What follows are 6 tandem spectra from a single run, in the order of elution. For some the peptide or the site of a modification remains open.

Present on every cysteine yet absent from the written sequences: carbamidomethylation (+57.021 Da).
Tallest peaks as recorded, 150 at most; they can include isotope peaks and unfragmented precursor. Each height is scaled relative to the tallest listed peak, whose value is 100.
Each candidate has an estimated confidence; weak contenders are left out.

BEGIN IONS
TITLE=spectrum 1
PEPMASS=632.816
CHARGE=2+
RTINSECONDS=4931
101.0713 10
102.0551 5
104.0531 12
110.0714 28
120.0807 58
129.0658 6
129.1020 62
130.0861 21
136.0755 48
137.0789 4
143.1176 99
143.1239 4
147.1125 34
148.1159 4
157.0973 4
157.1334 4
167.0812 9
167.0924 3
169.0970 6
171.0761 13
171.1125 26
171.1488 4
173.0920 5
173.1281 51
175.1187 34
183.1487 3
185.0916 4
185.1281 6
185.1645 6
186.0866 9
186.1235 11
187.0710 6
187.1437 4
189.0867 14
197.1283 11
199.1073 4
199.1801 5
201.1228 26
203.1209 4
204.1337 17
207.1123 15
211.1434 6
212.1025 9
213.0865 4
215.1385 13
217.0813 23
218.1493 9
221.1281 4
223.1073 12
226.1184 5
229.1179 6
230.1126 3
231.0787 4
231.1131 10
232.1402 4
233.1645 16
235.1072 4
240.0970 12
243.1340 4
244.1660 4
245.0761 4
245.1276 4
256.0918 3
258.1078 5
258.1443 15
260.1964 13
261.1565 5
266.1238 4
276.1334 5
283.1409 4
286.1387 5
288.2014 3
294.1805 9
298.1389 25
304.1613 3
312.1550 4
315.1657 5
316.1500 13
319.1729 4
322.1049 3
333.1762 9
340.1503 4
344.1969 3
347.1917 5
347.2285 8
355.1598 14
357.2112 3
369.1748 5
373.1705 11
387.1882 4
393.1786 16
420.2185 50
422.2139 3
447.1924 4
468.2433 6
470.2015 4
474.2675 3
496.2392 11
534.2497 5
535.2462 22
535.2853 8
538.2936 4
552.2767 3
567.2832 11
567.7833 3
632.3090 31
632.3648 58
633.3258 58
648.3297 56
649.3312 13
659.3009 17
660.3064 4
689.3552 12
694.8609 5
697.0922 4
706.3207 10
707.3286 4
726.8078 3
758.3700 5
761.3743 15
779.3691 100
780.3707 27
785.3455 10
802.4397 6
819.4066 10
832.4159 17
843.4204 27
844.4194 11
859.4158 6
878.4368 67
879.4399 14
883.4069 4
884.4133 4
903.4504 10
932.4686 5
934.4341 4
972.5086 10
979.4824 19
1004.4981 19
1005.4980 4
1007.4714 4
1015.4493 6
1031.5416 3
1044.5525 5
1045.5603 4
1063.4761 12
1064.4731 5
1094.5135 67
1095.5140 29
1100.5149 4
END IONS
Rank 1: GIN(deam)TVMLDTGSR
ID confidence: very high
Also possible: none found
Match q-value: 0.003
Labelled peaks: 175.1187 = y1, 319.1729 = y3, 420.2185 = y4, 535.2462 = y5, 648.3297 = y6, 779.3691 = y7, 878.4368 = y8, 979.4824 = y9, 1094.5135 = y10, 171.1125 = b2, 286.1387 = b3, 387.1882 = b4, 369.1748 = b4-H2O, 468.2433 = b5-H2O, 143.1176 = a2, 258.1443 = a3, 298.1389 = int(N(deam)TV-H2O), 316.1500 = int(N(deam)TV), 344.1969 = int(VML), 447.1924 = int(N(deam)TVM), 104.0531 = immonium M, 649.3312 = y6 13C, 780.3707 = y7 13C, 879.4399 = y8 13C, 1095.5140 = y10 13C

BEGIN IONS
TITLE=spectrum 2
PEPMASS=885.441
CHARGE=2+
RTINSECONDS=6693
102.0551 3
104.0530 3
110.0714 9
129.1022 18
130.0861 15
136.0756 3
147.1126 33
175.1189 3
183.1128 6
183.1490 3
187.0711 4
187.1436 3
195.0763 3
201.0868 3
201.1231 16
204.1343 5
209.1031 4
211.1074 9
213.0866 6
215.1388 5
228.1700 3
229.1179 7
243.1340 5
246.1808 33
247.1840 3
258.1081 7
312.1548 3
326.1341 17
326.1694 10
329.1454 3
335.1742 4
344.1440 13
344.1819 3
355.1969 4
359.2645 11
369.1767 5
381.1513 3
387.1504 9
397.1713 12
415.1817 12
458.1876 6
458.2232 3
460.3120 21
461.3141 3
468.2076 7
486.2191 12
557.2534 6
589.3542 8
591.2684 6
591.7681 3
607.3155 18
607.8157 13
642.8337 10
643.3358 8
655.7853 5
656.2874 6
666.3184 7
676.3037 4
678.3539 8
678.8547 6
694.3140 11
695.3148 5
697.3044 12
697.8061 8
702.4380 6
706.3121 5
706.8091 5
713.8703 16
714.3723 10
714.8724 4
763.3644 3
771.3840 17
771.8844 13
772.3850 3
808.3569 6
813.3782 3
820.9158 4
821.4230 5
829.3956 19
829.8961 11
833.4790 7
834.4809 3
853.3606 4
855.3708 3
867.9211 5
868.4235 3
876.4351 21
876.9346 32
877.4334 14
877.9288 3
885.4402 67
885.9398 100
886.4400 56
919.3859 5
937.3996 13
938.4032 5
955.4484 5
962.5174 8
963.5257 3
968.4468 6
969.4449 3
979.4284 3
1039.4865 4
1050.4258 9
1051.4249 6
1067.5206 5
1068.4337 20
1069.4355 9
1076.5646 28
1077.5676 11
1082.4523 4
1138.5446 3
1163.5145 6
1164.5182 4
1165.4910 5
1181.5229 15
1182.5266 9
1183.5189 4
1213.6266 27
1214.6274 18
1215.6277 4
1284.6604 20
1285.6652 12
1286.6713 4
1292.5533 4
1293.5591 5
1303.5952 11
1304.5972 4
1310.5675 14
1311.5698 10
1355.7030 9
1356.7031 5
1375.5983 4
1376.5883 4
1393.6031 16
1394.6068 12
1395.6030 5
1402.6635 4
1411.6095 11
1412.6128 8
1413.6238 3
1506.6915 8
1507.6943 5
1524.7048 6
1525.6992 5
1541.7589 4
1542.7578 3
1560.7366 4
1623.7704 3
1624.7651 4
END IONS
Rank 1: unidentified

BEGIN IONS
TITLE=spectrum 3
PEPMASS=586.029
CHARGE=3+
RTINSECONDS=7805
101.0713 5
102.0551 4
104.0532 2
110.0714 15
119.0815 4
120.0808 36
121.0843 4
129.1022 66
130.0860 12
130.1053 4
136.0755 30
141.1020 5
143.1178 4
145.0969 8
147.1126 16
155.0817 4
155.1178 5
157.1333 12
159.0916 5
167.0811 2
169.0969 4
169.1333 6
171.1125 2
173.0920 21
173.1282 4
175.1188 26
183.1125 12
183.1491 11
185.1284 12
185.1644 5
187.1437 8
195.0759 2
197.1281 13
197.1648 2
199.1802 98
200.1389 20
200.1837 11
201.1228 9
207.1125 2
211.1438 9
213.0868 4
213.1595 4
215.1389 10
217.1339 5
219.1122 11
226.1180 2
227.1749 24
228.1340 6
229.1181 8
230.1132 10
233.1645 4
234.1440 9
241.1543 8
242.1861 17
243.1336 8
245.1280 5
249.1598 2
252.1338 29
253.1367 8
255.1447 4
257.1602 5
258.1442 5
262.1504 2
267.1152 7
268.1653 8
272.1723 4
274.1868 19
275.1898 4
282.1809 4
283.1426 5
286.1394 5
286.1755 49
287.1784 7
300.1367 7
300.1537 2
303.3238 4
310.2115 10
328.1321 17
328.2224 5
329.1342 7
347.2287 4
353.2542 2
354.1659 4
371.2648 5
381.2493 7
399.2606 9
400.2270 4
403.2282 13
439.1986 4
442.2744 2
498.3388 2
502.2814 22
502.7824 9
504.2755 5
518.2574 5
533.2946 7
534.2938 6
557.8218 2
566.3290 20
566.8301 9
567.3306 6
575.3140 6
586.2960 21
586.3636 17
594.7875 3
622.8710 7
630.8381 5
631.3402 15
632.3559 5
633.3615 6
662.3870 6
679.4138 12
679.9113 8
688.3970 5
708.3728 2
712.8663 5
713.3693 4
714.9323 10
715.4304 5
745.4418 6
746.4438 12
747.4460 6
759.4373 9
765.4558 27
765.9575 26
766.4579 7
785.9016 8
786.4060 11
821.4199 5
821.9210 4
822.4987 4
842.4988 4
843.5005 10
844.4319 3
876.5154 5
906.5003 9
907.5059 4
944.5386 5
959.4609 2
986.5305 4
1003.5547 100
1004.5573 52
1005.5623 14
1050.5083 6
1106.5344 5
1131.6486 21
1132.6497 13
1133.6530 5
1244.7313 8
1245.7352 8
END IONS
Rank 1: unassigned

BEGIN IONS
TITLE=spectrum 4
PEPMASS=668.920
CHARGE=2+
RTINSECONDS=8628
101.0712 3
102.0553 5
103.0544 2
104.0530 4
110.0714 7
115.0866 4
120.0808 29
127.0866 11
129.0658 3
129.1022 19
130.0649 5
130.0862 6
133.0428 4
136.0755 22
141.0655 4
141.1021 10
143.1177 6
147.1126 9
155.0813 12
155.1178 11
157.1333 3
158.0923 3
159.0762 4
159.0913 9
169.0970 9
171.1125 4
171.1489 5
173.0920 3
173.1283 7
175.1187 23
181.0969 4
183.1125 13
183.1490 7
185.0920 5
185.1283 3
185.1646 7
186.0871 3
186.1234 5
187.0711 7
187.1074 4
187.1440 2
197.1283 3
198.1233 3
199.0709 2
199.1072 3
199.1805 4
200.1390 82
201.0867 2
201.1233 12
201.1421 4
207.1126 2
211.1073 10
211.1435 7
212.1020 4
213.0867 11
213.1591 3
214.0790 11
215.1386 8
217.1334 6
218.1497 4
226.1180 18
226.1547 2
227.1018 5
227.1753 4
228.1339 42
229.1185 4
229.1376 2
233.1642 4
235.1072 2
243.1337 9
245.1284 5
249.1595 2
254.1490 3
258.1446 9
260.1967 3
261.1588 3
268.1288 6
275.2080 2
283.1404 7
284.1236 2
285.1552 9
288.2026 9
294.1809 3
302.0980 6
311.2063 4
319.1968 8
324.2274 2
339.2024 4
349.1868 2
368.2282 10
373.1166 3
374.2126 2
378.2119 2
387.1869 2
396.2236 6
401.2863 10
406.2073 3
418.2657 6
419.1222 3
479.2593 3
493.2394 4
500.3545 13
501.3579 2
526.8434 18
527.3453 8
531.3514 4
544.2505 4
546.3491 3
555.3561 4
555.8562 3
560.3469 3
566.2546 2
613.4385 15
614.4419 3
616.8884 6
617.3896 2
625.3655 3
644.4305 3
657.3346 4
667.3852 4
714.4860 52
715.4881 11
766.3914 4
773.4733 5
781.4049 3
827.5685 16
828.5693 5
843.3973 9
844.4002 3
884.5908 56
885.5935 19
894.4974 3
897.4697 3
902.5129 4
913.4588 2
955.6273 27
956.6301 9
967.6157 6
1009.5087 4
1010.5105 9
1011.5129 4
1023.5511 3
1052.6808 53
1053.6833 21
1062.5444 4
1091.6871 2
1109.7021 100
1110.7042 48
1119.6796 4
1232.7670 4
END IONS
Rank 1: NIGPAGLTLVIVR(me)
ID confidence: very low
Also possible: NIGPAGLTIVLVR(me) (very low); NIGPAGLTIVIVR(me) (very low)
Labelled peaks, taking the likeliest candidate: 288.2026 = y2, 401.2863 = y3, 500.3545 = y4, 613.4385 = y5, 714.4860 = y6, 827.5685 = y7, 884.5908 = y8, 955.6273 = y9, 1052.6808 = y10, 526.8434 = y10++, 1109.7021 = y11, 555.3561 = y11++, 228.1339 = b2, 285.1552 = b3, 1091.6871 = y11-H2O, 546.3491 = y11-H2O++, 211.1073 = b2-NH3, 268.1288 = b3-NH3, 493.2394 = b6-NH3, 200.1390 = a2, 101.0712 = int(AG-CO), 127.0866 = int(GP-CO), 129.0658 = int(AG), 141.1021 = int(PA-CO), 143.1177 = int(IG-CO), 155.0813 = int(GP), 169.0970 = int(PA), 171.1125 = int(IG), 185.1646 = int(LV-CO), 187.1440 = int(LT-CO), 197.1283 = int(LT-H2O), 213.1591 = int(LV), 215.1386 = int(LT), 226.1180 = int(GPA), 283.1404 = int(GPAG), 339.2024 = int(IGPA), 201.1421 = a2 13C, 229.1376 = b2 13C, 501.3579 = y4 13C, 527.3453 = y10++ 13C, 555.8562 = y11++ 13C, 614.4419 = y5 13C, 715.4881 = y6 13C, 828.5693 = y7 13C, 885.5935 = y8 13C, 956.6301 = y9 13C, 1053.6833 = y10 13C, 1110.7042 = y11 13C

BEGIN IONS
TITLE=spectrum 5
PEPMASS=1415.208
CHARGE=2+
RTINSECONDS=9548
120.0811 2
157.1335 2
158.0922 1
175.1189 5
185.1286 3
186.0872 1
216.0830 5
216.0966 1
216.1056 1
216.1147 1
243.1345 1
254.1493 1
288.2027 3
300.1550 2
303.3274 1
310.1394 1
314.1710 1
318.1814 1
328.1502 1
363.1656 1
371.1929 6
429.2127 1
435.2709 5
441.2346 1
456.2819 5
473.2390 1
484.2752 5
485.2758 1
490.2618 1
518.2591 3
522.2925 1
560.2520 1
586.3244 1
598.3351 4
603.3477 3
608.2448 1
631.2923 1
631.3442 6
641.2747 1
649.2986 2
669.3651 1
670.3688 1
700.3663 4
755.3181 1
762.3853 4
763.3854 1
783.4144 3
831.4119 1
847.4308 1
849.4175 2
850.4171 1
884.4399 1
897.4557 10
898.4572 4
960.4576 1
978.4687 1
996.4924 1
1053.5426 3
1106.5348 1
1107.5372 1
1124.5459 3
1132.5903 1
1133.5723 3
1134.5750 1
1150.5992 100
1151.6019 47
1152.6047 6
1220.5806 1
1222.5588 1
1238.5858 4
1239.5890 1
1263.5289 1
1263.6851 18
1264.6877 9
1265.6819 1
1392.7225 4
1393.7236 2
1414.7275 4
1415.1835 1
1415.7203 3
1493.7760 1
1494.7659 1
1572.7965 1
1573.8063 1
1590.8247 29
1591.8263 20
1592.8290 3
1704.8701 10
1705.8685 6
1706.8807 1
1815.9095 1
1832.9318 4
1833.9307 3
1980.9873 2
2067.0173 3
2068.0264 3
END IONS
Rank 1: ALEGIFMSFQNPTEIPGVNNAYFLR via the M+1 peak
ID confidence: very high
Also possible: none found
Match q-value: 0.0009
Labelled peaks: 175.1189 = y1, 288.2027 = y2, 435.2709 = y3, 598.3351 = y4, 669.3651 = y5, 783.4144 = y6, 897.4557 = y7, 1053.5426 = y9, 1150.5992 = y10, 1263.6851 = y11, 1392.7225 = y12, 1493.7760 = y13, 1590.8247 = y14, 1704.8701 = y15, 1832.9318 = y16, 2067.0173 = y18, 185.1286 = b2, 314.1710 = b3, 371.1929 = b4, 484.2752 = b5, 631.3442 = b6, 762.3853 = b7, 849.4175 = b8, 996.4924 = b9, 1124.5459 = b10, 1238.5858 = b11, 158.0922 = y1-NH3, 1133.5723 = y10-NH3, 1815.9095 = y16-NH3, 831.4119 = b8-H2O, 978.4687 = b9-H2O, 1106.5348 = b10-H2O, 1220.5806 = b11-H2O, 157.1335 = a2, 456.2819 = a5, 603.3477 = a6, 186.0872 = int(NA), 243.1345 = int(LE), 254.1493 = int(PGV), 300.1550 = int(LEG), 310.1394 = int(PTE-H2O), 318.1814 = int(GIF), 328.1502 = int(PTE), 363.1656 = int(SFQ), 441.2346 = int(PTEI), 120.0811 = immonium F, 485.2758 = b5 13C, 670.3688 = y5 13C, 763.3854 = b7 13C, 850.4171 = b8 13C, 898.4572 = y7 13C, 1107.5372 = b10-H2O 13C, 1134.5750 = y10-NH3 13C, 1151.6019 = y10 13C, 1152.6047 = y10 13C2, 1239.5890 = b11 13C, 1264.6877 = y11 13C, 1265.6819 = y11 13C2, 1393.7236 = y12 13C, 1591.8263 = y14 13C, 1592.8290 = y14 13C2, 1705.8685 = y15 13C, 1706.8807 = y15 13C2, 1833.9307 = y16 13C, 2068.0264 = y18 13C

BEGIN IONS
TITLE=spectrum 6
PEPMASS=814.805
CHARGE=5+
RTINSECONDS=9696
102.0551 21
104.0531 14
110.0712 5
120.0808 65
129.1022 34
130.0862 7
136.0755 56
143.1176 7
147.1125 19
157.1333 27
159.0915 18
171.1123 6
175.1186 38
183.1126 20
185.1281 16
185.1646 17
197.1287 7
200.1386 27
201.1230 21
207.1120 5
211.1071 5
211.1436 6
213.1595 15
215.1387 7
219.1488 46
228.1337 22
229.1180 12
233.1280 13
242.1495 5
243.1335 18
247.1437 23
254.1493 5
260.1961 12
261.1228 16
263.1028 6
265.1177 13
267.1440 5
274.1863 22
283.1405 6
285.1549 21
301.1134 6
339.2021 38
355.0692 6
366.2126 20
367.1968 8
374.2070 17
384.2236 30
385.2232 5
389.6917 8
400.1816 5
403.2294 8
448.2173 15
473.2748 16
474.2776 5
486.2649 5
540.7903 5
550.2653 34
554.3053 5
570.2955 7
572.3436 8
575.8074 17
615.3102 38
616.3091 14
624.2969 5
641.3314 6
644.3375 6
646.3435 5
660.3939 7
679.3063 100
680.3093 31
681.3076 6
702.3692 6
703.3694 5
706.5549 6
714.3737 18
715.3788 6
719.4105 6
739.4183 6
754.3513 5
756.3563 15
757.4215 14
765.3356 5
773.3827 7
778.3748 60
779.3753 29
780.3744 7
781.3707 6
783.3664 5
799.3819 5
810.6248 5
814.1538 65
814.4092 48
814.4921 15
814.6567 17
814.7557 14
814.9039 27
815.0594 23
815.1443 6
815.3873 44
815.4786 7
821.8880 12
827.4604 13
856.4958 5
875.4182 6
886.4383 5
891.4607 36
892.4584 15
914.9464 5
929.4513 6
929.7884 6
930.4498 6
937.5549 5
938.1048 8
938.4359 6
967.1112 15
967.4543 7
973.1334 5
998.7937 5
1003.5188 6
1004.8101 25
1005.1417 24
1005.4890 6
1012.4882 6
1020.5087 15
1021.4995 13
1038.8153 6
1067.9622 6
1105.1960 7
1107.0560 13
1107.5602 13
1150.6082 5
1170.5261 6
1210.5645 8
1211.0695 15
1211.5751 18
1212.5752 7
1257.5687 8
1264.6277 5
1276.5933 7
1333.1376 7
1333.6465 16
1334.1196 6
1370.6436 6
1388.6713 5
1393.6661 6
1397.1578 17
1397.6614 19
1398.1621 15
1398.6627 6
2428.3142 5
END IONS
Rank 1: QVGVPYIVVFLNKEDQLDDEDKEEMLELVEM(ox)EVR via the M+3 peak
ID confidence: high
Also possible: none found
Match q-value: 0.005
Labelled peaks: 175.1186 = y1, 274.1863 = y2, 403.2294 = y3, 550.2653 = y4, 679.3063 = y5, 778.3748 = y6, 389.6917 = y6++, 891.4607 = y7, 1020.5087 = y8, 1264.6277 = y10, 1393.6661 = y11, 228.1337 = b2, 285.1549 = b3, 384.2236 = b4, 644.3375 = b6, 757.4215 = b7, 856.4958 = b8, 486.2649 = y4-CH4SO, 615.3102 = y5-CH4SO, 714.3737 = y6-CH4SO, 827.4604 = y7-CH4SO, 624.2969 = y10-NH3++, 211.1071 = b2-NH3, 267.1440 = b3-H2O, 366.2126 = b4-H2O, 367.1968 = b4-NH3, 739.4183 = b7-H2O, 937.5549 = b9-H2O, 200.1386 = a2, 254.1493 = int(GVP), 374.2070 = int(PYI), 473.2748 = int(VPYI), 572.3436 = int(PYIVV), 719.4105 = int(PYIVVF), 102.0551 = immonium E, 104.0531 = immonium M, 120.0808 = immonium F, 136.0755 = immonium Y, 385.2232 = b4 13C, 474.2776 = int(VPYI) 13C, 616.3091 = y5-CH4SO 13C, 680.3093 = y5 13C, 681.3076 = y5 13C2, 715.3788 = y6-CH4SO 13C, 779.3753 = y6 13C, 780.3744 = y6 13C2, 781.3707 = y6 13C3, 892.4584 = y7 13C

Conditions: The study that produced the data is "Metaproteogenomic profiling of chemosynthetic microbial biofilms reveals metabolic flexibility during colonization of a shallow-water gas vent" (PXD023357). The sample: organism: microbial mat metagenome (Epsilon- and Gammaproteobacteria); material: filamentous microbial biofilm; setting: shallow-water marine gas vent, about 3 m depth; extract: total protein, Laemmli buffer and urea, in-gel trypsin digest; method: label-free nanoLC-MS/MS, C18, Q Exactive HF, data-dependent acquisition. Proteolytic enzyme: trypsin.